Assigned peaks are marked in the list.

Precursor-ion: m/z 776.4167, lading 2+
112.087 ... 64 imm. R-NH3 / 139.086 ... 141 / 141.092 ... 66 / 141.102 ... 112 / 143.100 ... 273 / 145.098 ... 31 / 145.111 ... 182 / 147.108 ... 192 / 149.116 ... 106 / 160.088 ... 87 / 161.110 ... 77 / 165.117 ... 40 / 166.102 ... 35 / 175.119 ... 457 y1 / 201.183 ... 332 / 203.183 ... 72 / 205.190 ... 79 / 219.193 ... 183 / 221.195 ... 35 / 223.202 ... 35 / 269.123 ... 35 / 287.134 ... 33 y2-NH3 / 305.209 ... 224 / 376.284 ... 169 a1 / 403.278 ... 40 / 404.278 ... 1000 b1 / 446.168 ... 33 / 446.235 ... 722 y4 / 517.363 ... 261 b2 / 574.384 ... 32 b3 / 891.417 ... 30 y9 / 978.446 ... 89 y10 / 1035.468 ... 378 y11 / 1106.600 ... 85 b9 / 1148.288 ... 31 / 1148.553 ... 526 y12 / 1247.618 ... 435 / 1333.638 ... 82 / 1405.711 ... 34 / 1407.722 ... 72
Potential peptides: {"(itraq8)-VLGSGSSVDAAER": 0.99}
Modifications: an iTRAQ 8-plex tag on the N-terminus
Elemental formula: C57[13C]7H110N19[15N]O24
Precursor mass error: -1.2 ppm
Bond coverage: 6 of 12
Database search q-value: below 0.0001
Protein match: Solute carrier family 3 member 2b (A0A3Q1HU89)
Protein's organism: Acanthochromis polyacanthus

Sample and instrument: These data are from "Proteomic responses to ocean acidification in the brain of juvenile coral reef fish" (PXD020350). Species of origin: Acanthochromis polyacanthus. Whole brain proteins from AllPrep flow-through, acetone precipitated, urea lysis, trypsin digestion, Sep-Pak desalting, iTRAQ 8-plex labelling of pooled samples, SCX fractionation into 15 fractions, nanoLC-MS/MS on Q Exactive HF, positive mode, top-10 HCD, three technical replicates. Sample details: material: whole brain; time: juvenile, 5 weeks old; extract: protein, tryptic peptides, SCX fractionated; mixed channels: control and elevated CO2 (short-term, long-term, inter-generational) for sensitive and tolerant parental phenotypes. Protein digestion was performed with trypsin. The data come from Q Exactive HF.